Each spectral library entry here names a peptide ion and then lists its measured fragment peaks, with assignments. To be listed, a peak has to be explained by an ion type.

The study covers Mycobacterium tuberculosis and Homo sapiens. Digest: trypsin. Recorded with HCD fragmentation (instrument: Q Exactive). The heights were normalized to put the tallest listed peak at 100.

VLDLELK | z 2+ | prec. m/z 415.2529
102.05: 5 E immonium
129.10: 28 y1-H2O
130.09: 13 y1-NH3
147.11: 29 y1
185.16: 100 a2
201.12: 30 internal-LD-CO
213.16: 17 b2
215.14: 6 internal-LE-CO
229.12: 43 internal-LD
242.19: 7 y2-H2O
243.13: 15 internal-LE
260.20: 58 y2
328.19: 5 b3
342.20: 9 internal-LDL
358.16: 46 internal-DLE
371.23: 16 y3-H2O
389.24: 11 y3
471.24: 18 internal-LDLE
502.32: 23 y4
617.35: 70 y5
730.43: 44 y6
Confidence in the match: 0.99

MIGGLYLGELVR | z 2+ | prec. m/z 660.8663
104.05: 19 M immonium
136.08: 12 Y immonium
143.12: 5 internal-IG-CO
171.11: 4 internal-IG
175.12: 16 y1
217.14: 100 a2
228.13: 14 internal-IGG
245.13: 13 b2
300.15: 5 internal-LGE
302.15: 4 b3
341.22: 3 internal-IGGL
359.17: 8 b4
387.27: 6 y3
391.20: 4 internal-GGLY
573.33: 23 y5
686.42: 20 y6
849.48: 32 y7
962.57: 6 y8
1019.58: 8 y9
1076.61: 73 y10
1189.69: 4 y11
Confidence in the match: 0.99

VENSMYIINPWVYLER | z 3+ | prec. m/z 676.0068
104.05: 21 M immonium
136.08: 66 Y immonium
159.09: 27 W immonium
175.12: 53 y1
199.18: 9 internal-II-CO
200.14: 8 internal-IN-CO
201.12: 39 a2
212.10: 7 internal-NP
227.18: 9 internal-II
228.13: 24 internal-IN
229.12: 25 b2
256.14: 27 internal-PW-CO
284.14: 34 internal-PW
333.12: 11 internal-NSM
383.21: 9 internal-PWV
481.76: 30 y7^2
496.19: 8 internal-NSMY
580.31: 69 y4
679.38: 66 y5
724.29: 8 b6
865.45: 44 y6
962.51: 100 y7
1076.56: 39 y8
1189.63: 23 y9
Confidence in the match: 0.99

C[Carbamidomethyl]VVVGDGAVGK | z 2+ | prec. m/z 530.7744
129.10: 33 y1-H2O
130.09: 16 y1-NH3
133.04: 17 a1
147.11: 30 y1
204.13: 16 y2
232.11: 100 a2
260.10: 41 b2
303.20: 12 y3
359.17: 13 b3
431.26: 10 y5
603.31: 17 y7
702.37: 14 y8
801.44: 17 y9
Confidence in the match: 0.99